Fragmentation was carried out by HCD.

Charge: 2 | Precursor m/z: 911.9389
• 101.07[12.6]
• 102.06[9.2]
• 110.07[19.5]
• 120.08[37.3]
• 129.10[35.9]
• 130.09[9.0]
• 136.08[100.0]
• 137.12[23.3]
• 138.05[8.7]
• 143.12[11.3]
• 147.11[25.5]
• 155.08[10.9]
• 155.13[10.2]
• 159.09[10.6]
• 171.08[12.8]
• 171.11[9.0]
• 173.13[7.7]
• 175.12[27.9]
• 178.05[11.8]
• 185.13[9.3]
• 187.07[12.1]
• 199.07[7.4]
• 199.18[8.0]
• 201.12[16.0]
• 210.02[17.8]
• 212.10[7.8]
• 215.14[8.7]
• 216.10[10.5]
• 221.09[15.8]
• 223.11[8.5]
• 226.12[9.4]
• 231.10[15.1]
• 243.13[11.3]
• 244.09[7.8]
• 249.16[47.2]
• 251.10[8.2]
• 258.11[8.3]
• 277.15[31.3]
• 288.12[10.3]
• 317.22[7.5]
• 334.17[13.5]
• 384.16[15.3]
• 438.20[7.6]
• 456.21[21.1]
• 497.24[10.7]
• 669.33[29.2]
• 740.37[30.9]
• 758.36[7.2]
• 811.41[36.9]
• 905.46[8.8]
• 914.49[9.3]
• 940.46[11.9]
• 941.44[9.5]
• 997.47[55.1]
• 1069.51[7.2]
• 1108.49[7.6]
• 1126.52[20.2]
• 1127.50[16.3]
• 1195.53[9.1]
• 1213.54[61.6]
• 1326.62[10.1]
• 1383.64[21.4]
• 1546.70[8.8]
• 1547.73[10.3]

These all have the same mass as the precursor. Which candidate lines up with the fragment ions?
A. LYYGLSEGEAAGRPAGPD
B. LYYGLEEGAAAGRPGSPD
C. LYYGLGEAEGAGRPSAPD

A
b and y ions with a match: 15 for A, 7 for B and 8 for C.

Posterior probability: 99%
Peak identities:
* 136.08 = imm Y
* 1213.54 = y13
* 997.47 = y11
* 249.16 = a2
* 811.41 = y9
* 277.15 = b2
* 740.37 = y8
* 669.33 = y7
* 1383.64 = y15
* 456.21 = y5
* 1126.52 = y12
* 201.12 = internal LS
* 221.09 = internal YG
* 384.16 = internal YYG
* 231.10 = y2
* 334.17 = internal YGL
* 187.07 = internal EG
* 940.46 = y10
* 143.12 = internal GL-28
* 155.08 = internal GP
* 497.24 = b4
* 288.12 = y3
* 1326.62 = y14
* 226.12 = internal PAG
* 102.06 = imm E
* 1195.53 = y13-18
* 171.11 = internal GL
* 1546.70 = y16
* 258.11 = internal GEA
* 173.13 = internal LS-28
* 1108.49 = y12-18
* 438.20 = y5-18